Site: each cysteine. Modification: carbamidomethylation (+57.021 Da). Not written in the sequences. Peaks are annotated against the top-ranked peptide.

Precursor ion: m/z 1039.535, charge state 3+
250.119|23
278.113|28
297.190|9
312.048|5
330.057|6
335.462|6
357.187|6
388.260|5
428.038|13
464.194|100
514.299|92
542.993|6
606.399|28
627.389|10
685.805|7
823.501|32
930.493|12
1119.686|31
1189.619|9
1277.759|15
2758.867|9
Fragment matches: {"y5": 514.299, "y6": 627.389, "y8": 823.501, "y11": 1119.686, "y13": 1277.759, "b2": 278.113, "b3": 464.194, "a2": 250.119, "PAK internal": 297.190, "PAKPVI internal": 606.399}
Peptide call: NYWIGVSAIFDQGEGAMSAPAKPVIPNVGK 60%

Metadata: Conditions of this sample: organism: Bacillus sp. Protease for the digest: trypsin.